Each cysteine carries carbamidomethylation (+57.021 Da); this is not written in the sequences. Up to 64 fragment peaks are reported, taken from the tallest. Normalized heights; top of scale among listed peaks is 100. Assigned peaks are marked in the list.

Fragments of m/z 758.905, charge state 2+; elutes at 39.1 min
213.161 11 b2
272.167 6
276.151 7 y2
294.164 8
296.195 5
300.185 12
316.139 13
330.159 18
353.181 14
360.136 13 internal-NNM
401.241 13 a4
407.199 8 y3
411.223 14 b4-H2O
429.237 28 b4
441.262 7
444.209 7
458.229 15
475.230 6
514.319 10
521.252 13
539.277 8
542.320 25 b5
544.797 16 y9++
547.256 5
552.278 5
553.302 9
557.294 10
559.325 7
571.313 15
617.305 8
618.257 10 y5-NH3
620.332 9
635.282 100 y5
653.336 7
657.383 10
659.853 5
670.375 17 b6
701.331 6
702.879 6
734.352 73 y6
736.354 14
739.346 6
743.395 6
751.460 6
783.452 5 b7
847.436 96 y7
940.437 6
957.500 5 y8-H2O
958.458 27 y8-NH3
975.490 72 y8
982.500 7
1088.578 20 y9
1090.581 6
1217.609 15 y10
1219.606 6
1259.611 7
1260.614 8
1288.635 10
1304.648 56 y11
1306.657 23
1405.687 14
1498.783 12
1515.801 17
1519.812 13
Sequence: IVSELQLVNNMEK 99%
Chemical formula: C65H113N17O22S
Monoisotopic mass: 1515.7967 Da
Matched intensity: 61%
From protein: Peptide chain release factor 1 (prfA, A5FHI8)
Protein positions: 338-350
Protein's organism: Flavobacterium johnsoniae
Order taken from the database: I1-V2, E12-K13

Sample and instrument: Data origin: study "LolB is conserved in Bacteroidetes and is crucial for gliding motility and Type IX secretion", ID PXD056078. Taxonomy: Flavobacterium johnsoniae. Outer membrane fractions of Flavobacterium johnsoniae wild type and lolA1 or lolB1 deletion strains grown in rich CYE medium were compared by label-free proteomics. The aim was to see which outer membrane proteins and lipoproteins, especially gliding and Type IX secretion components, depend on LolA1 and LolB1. Enzymatic digestion was performed using trypsin. The instrument in this experiment was timsTOF Pro.